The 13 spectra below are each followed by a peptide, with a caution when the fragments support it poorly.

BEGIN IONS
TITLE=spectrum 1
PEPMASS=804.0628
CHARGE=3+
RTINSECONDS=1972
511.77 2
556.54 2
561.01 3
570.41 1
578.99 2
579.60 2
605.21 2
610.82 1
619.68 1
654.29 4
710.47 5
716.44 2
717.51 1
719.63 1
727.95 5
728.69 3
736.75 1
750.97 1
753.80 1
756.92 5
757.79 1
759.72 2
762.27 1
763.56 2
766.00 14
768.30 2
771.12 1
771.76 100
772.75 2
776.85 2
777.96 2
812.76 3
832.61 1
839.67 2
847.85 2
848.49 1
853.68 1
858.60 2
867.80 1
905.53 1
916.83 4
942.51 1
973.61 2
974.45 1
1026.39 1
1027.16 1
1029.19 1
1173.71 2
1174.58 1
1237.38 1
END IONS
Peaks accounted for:
b12-18(2+) 710.47
b13-98(2+) 727.95
parent-98(3+) 771.76
b14(2+) 812.76
y8 858.60
b16(2+) 916.83
y9 973.61
y9 13C 974.45
y11 1173.71
y11 13C 1174.58
Putative peptide: TRRIS[+79.9663]QTSQVSIDAAHGYSPR [0.40]; else TRRISQTS[+79.9663]QVSIDAAHGYSPR [0.35]; else something unlisted [0.25]
The peaks do not settle the modification site.

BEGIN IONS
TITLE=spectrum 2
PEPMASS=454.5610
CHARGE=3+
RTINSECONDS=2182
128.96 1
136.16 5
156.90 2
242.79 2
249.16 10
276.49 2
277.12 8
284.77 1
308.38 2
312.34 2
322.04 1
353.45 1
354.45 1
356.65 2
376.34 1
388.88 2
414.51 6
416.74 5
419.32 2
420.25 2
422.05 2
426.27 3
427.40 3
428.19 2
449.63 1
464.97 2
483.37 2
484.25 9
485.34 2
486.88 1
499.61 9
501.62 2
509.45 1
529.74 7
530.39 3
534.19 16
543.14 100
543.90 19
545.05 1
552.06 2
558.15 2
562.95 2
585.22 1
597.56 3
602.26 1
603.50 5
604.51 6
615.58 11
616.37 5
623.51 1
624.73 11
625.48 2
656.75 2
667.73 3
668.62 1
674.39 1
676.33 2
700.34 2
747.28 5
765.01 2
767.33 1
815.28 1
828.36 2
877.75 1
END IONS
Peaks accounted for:
imm(Y) 136.16
y4(2+) 242.79
a2 249.16
b2 277.12
y4 484.25
y4 13C 485.34
y9(2+) 499.61
b5 534.19
y10(2+) 543.14
y11(2+) 624.73
b7-18 747.28
Putative peptide: LYSAVC[+57.0215]ALGN[+0.9840]HR [0.95]
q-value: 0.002
Protein match: Ryanodine receptor 2 (Ryr2, E9Q401)
Protein positions: 1661-1672
Residues the ladder does not order: A4-V5, C6-L8, G9-R12

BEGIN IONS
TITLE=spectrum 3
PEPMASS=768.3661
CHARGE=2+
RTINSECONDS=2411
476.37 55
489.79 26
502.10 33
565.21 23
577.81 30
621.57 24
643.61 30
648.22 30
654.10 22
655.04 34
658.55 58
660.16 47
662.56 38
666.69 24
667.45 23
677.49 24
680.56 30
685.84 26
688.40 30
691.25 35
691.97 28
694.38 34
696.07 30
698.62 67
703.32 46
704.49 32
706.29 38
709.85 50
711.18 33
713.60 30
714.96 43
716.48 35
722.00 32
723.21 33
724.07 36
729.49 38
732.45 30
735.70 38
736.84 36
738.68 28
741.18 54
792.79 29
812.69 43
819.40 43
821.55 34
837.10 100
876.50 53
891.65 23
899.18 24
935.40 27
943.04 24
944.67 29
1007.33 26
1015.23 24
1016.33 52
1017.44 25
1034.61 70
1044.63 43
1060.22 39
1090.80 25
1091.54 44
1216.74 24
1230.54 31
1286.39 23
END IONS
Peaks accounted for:
y4 476.37
b4 502.10
y6-18 688.40
y6 706.29
y7 819.40
y9 1034.61
Putative peptide: DSLE[+57.0215]NTLTETEAR [0.20]; else [+57.0215]-DSLENTLTETEAR [0.15]; else something unlisted [0.65]
The peaks do not settle the modification site.

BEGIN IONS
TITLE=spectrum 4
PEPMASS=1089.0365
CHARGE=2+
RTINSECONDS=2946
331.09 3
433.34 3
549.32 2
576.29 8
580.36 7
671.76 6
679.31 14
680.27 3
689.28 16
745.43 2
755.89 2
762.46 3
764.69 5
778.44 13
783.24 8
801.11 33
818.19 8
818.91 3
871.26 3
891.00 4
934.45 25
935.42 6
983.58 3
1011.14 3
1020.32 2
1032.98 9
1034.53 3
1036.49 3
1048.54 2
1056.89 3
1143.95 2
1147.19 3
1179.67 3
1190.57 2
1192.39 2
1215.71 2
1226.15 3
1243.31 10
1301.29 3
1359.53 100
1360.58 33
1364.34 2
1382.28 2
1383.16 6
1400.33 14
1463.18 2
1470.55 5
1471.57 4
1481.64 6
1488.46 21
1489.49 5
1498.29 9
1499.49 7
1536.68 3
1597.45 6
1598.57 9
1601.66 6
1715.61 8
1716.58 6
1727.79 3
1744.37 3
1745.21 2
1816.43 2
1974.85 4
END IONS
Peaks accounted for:
b3-18 331.09
b5 576.29
y5 580.36
y6 679.31
b6 689.28
y7 778.44
b7-17 or y15(2+) 801.11
b7 818.19
y9 934.45
y9 13C 935.42
b11 1243.31
y13 1359.53
y13 13C 1360.58
b14-17 1481.64
y14 1488.46
y14 13C 1489.49
b14 1498.29
b14 13C 1499.49
b15 1597.45
y15 1601.66
y16 1715.61
y16 13C 1716.58
b16-17 1727.79
Putative peptide: [+57.0215]-GM[+15.9949]SLNLEPDNVGVVVFGNDK [0.70]; else something unlisted [0.30]

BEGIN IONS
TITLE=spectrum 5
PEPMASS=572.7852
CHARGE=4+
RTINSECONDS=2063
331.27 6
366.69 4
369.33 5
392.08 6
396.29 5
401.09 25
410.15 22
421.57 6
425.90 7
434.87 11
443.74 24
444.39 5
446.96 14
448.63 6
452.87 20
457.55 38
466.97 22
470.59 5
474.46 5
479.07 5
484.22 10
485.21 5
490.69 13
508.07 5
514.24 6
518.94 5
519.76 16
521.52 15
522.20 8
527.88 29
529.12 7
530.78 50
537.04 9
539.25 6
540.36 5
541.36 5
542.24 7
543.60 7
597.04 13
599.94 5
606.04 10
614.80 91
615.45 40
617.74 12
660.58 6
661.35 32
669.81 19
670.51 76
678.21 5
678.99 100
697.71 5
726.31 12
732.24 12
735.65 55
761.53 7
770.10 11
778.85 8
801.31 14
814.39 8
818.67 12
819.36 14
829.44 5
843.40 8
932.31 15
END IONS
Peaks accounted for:
b7(2+) or y10(3+) 410.15
b8(2+) 466.97
y12(3+) 490.69
b4 514.24
y13(3+) 519.76
y8(2+) 527.88
b9(2+) 530.78
y10(2+) 614.80
b11(2+) 617.74
b5 661.35
y11(2+) 678.99
b6 732.24
y12(2+) 735.65
y13(2+) 778.85
b7-18 801.31
y14(2+) 814.39
b7 819.36
y6 829.44
b8 932.31
Putative peptide: IREN[+0.9840]M[+15.9949]ASLQSSPQHQELFR [0.95]
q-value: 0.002
Protein match: Very long-chain specific acyl-CoA dehydrogenase, mitochondrial (Acadvl, P50544)
Protein positions: 615-633
Residues the ladder does not order: I1-N4, P12-Q13, H14-R19

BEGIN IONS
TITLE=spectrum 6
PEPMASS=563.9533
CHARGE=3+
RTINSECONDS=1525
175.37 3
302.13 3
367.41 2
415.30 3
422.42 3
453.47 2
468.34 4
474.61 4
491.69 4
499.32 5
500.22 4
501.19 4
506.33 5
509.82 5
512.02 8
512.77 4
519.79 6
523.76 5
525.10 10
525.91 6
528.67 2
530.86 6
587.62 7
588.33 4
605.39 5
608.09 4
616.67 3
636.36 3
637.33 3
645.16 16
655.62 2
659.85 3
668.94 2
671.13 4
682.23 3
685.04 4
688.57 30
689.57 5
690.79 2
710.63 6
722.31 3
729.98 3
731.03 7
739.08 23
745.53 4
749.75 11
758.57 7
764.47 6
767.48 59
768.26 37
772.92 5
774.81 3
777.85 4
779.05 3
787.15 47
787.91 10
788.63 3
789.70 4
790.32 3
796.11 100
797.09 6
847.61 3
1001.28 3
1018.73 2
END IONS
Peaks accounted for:
y13(3+) 512.02
y14-18(3+) 525.10
y10(2+) 645.16
y11(2+) 688.57
y12(2+) 739.08
b14-18(2+) or b14-17(2+) 749.75
y13(2+) 767.48
y14-18(2+) 787.15
y14(2+) 796.11
Putative peptide: VGGTSDVEVNEKKD[+57.0215]R [0.25]; else VGGTSDVEVNEKK[+57.0215]DR [0.15]; else VGGTSDVEVNEK[+57.0215]KDR [0.15]; else VGGTSDVEVNE[+57.0215]KKDR [0.10]; else something unlisted [0.35]
The peaks do not settle the modification site.

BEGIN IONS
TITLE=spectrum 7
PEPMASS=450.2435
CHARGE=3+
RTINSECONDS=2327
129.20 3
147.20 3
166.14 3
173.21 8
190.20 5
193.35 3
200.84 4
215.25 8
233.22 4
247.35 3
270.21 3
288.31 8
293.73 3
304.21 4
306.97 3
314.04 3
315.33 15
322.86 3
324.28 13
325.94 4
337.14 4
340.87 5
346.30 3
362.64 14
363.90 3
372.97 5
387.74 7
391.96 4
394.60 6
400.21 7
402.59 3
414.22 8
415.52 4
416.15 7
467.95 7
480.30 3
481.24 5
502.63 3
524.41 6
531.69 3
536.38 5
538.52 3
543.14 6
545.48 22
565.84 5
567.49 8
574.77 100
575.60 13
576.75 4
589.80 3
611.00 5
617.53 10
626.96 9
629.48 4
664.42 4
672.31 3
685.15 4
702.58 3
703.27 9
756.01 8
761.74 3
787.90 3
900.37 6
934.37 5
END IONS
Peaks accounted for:
y1 147.20
a2 173.21
y8(2+) 524.41
y9(2+) 574.77
y7 934.37
Putative peptide: SITLFPDE[+57.0215]NKK [0.35]; else SITLFPDENK[+57.0215]K [0.35]; else something unlisted [0.30]
The peaks do not settle the modification site.

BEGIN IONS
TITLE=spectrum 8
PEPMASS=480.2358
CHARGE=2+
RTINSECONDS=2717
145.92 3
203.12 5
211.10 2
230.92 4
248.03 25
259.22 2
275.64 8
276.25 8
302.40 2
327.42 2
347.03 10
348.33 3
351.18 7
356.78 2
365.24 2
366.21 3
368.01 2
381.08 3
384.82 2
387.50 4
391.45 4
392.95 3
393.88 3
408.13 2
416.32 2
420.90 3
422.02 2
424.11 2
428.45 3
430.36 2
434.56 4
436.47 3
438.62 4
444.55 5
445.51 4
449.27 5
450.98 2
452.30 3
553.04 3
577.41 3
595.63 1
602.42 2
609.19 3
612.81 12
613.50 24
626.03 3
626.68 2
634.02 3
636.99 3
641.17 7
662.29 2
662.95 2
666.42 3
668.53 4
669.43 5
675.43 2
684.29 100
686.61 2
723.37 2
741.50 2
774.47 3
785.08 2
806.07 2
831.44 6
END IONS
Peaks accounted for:
a2 248.03
b2 276.25
b3 347.03
y3 351.18
y4-17 449.27
b5 609.19
y5 613.50
y6 684.29
y7 831.44
Putative peptide: [+57.0215]-AFAFDGFK [0.85]; else something unlisted [0.15]
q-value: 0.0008
Protein match: Ryanodine receptor 2 (Ryr2, E9Q401)
Protein positions: 1134-1141
Residues the ladder does not order: F4-D5, G6-K8

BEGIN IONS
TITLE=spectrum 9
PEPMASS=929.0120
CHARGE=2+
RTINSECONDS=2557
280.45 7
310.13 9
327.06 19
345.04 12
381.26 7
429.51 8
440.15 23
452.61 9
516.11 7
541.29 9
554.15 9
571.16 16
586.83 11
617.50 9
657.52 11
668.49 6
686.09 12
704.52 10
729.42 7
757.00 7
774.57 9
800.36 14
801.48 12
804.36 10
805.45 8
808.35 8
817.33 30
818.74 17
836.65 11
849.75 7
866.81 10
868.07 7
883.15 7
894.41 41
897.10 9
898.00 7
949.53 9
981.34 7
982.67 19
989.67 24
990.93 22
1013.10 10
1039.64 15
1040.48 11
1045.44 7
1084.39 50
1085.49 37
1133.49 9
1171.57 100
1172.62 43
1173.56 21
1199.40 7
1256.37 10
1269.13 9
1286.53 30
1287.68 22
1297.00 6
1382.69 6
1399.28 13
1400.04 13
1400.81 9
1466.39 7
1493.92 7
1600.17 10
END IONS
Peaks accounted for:
b3-18 327.06
b3 345.04
b4-18 440.15
b5 571.16
b6 or y6-18 686.09
y14(2+) 757.00
y15(2+) or y7-17 800.36
y7 817.33
y10 1084.39
y10 13C 1085.49
y11 1171.57
y11 13C 1172.62
y12 1286.53
y12 13C 1287.68
y13-17 1382.69
Putative peptide: [+57.0215]-SISIIDSPGILSGEKQR [0.70]; else something unlisted [0.30]

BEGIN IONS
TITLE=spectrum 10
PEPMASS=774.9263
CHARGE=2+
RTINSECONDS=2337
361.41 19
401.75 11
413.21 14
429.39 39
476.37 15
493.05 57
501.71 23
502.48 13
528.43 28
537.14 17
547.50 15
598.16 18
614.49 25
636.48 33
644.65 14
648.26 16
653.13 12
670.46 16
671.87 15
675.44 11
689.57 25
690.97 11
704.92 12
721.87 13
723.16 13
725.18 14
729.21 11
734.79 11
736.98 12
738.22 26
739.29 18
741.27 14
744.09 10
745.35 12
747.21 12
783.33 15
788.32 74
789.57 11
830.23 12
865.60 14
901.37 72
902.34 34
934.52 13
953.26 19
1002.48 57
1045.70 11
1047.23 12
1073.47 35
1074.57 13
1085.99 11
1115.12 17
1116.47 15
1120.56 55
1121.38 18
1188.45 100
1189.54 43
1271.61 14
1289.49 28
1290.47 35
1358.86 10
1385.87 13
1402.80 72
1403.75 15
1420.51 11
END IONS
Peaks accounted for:
y3 361.41
b3 429.39
y4 476.37
y6 648.26
b6 788.32
b7 901.37
b7 13C 902.34
b8 1002.48
b9 1073.47
b9 13C 1074.57
y10 1120.56
y10 13C 1121.38
b10 1188.45
b10 13C 1189.54
b11-18 1271.61
b11 1289.49
b12 1402.80
b12 13C 1403.75
Putative peptide: [+57.0215]-SQRPYVLTADTLK [0.70]; else something unlisted [0.30]

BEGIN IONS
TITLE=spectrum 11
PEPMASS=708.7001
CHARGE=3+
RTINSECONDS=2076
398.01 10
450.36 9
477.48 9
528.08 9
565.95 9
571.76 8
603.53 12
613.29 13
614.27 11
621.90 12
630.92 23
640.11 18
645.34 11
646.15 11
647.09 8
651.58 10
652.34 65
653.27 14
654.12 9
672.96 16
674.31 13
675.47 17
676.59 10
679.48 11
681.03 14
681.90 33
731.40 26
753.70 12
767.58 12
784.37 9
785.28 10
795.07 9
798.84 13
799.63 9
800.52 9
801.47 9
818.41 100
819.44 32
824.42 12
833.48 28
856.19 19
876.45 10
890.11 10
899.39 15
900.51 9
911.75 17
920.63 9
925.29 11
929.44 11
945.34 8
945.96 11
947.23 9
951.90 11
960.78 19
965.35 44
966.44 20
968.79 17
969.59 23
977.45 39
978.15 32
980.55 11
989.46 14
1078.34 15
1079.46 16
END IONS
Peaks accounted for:
b8(2+) 450.36
y12(2+) 613.29
y18(3+) 652.34
y7 674.31
y8 731.40
b7 784.37
y15(2+) 798.84
y9 818.41
y9 13C 819.44
b15(2+) 833.48
b16(2+) 890.11
b8 899.39
b8 13C 900.51
y17(2+) 920.63
y10 965.35
y10 13C 966.44
y18(2+) 977.45
b19(2+) 989.46
Putative peptide: AVNQDKKN[+0.9840]M[+15.9949]LFSGTNIAAGK [0.85]; else something unlisted [0.15]
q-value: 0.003
Residues the ladder does not order: A1-V2, Q4-D5, M9-L10, T14-N15, A17-G19

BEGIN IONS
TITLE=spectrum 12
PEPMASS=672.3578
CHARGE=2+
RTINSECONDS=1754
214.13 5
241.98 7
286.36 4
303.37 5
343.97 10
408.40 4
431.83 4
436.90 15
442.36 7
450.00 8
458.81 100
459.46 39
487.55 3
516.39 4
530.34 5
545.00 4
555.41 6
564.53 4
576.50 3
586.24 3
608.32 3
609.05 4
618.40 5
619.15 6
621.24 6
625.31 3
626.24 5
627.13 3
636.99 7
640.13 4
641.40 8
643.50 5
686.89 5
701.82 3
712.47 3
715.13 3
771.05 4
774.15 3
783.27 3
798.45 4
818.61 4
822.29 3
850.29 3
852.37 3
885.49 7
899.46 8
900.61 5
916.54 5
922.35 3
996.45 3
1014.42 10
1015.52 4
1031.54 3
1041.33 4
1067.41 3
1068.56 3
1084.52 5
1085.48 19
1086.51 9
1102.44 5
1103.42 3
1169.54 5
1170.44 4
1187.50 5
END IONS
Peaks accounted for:
a2 214.13
y2 303.37
y5(2+) 343.97
y3-17 442.36
y7-18(2+) 450.00
y7(2+) 458.81
y3 459.46
y4-17 555.41
y6-17 798.45
b8 885.49
y7-17 899.46
y7-17 13C 900.61
y7 916.54
y8-17 1014.42
y8-17 13C 1015.52
y8 1031.54
y9-18 1084.52
y9-17 1085.48
y9-17 13C 1086.51
b10 1169.54
b10 13C 1170.44
Putative peptide: [+57.0215]-ALADTENLRQR [0.70]; else something unlisted [0.30]

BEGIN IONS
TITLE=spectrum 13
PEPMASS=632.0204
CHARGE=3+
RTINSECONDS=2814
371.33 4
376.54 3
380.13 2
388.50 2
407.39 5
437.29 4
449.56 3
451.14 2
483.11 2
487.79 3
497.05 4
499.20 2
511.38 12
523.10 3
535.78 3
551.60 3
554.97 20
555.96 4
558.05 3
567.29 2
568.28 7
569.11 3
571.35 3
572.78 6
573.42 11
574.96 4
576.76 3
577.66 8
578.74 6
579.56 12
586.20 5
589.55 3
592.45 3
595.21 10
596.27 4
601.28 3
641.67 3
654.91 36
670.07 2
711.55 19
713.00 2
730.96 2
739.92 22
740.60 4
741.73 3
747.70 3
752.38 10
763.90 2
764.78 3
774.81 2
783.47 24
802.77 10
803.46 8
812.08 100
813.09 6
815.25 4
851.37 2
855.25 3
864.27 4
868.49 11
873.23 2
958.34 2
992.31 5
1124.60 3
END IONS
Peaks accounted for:
y9(2+) 511.38
y10(2+) 554.97
b7-18 568.28
b7-18 13C 569.11
y17(3+) 579.56
b7 586.20
y12(2+) 654.91
y13(2+) 711.55
y14(2+) 739.92
y6 752.38
y15(2+) 783.47
y16(2+) 812.08
y17(2+) 868.49
Putative peptide: TGIGSGLSLSGIVHPE[+14.0157]LSR [0.70]; else something unlisted [0.30]

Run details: The sample originates from Mus musculus. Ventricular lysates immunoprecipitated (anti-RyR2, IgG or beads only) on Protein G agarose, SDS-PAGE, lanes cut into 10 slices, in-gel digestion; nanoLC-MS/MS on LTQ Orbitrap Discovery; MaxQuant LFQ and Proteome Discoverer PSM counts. Sample details: material: heart ventricle lysate. Peptides were produced with trypsin as the protease. Fragmentation by CID; spectra measured on LTQ Orbitrap Discovery. Fragment m/z values are accurate only to about 0.5.